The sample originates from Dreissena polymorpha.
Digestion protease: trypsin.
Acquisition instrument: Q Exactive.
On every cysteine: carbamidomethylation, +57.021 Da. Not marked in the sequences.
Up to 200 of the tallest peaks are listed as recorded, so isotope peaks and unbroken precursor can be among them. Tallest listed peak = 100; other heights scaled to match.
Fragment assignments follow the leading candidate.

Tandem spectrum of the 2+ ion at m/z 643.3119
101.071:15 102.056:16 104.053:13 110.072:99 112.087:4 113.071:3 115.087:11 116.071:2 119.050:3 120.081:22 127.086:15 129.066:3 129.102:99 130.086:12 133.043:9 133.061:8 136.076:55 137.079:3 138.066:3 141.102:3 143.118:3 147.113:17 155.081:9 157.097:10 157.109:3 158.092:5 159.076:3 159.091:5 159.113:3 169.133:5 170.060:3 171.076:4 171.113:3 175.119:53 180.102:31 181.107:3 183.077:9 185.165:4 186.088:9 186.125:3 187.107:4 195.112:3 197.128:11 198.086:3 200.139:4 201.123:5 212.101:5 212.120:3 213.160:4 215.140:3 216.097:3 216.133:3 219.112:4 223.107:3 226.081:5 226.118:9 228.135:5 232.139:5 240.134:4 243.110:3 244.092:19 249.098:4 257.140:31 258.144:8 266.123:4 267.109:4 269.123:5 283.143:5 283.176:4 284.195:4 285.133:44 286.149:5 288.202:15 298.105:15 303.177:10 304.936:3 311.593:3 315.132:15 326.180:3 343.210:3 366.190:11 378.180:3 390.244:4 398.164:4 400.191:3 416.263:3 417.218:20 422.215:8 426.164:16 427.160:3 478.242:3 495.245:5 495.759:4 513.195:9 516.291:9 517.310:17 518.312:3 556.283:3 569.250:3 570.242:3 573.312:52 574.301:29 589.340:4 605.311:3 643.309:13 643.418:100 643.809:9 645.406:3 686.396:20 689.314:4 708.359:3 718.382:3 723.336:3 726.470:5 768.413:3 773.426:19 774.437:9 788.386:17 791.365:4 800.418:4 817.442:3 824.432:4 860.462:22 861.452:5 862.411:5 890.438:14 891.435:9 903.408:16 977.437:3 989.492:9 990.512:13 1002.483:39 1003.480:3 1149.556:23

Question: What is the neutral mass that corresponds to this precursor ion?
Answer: The expression (m/z − 1.00728) × 2 evaluates to 1284.609 Da.

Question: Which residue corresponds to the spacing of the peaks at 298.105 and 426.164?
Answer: The gap comes to 128.059. The residue that fits is glutamine (Q), residue mass 128.059.

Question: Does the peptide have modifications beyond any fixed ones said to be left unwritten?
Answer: Yes, the peptide bears cyclisation to pyroglutamate on the N-terminus.

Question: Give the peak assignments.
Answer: 175.119 = y1; 303.177 = y2; 417.218 = y3; 516.291 = y4; 573.312 = y5; 686.396 = y6; 773.426 = y7; 860.462 = y8; 183.077 = b2; 298.105 = b3; 426.164 = b4; 513.195 = b5; 157.109 = y1-18; 158.092 = y1-17; 286.149 = y2-17; 400.191 = y3-17; 556.283 = y5-17; 422.215 = y8-17^2; 155.081 = a2; 643.309 = precursor^2; 240.134 = internal-SIG-18; 258.144 = internal-SIG; 315.132 = internal-ADQ; 101.071 = Imm-Q; 112.087 = Imm-R-17; 643.809 = precursor^2 M+1

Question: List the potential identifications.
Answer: [Gln->pyro-Glu]-QADQSSIGVNQR, probability 99%

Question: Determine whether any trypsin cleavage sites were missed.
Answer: Count: 0.

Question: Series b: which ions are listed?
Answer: b2, b3, b4 and b5.